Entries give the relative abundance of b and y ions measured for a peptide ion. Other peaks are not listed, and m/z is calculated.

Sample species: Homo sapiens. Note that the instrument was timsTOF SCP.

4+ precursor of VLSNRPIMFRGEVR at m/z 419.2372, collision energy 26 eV
	274.1874 | 646 <y2>
	447.7343 | 311 <y7^2+>
	460.2514 | 536 <y4>
	504.2764 | 999 <y8^2+>
	552.8028 | 700 <y9^2+>
	687.8748 | 548 <y11^2+>
	731.3908 | 524 <y12^2+>

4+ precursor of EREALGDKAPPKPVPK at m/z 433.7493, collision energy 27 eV
	244.1656 | 361 <y2>
	286.1510 | 414 <b2>
	333.2209 | 489 <y6^2+>
	343.2340 | 404 <y3>
	381.7473 | 473 <y7^2+>
	415.1936 | 563 <b3>
	440.2867 | 330 <y4>
	485.7513 | 999 <b9^2+>
	486.2307 | 744 <b4>
	534.2776 | 595 <b10^2+>
	568.3817 | 303 <y5>
	582.8040 | 351 <b11^2+>
	599.3148 | 446 <b5>
	646.8515 | 430 <b12^2+>
	656.3362 | 303 <b6>
	665.4344 | 489 <y6>
	695.3779 | 351 <b13^2+>
	762.4872 | 202 <y7>
	771.3632 | 367 <b7>
	833.5244 | 441 <y8>
	899.4581 | 553 <b8>
	970.4952 | 122 <b9>

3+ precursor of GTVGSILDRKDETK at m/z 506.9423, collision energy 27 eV
	248.1605 | 145 <y2>
	315.1663 | 106 <b4>
	377.2031 | 78 <y3>
	388.7167 | 123 <y6^2+>
	492.2300 | 111 <y4>
	502.7722 | 145 <y8^2+>
	559.3142 | 163 <y9^2+>
	602.8303 | 344 <y10^2+>
	620.3250 | 70 <y5>
	631.3409 | 999 <y11^2+>
	680.8752 | 556 <y12^2+>
	776.4261 | 65 <y6>
	891.4531 | 91 <y7>
	1004.5371 | 95 <y8>
	1117.6212 | 144 <y9>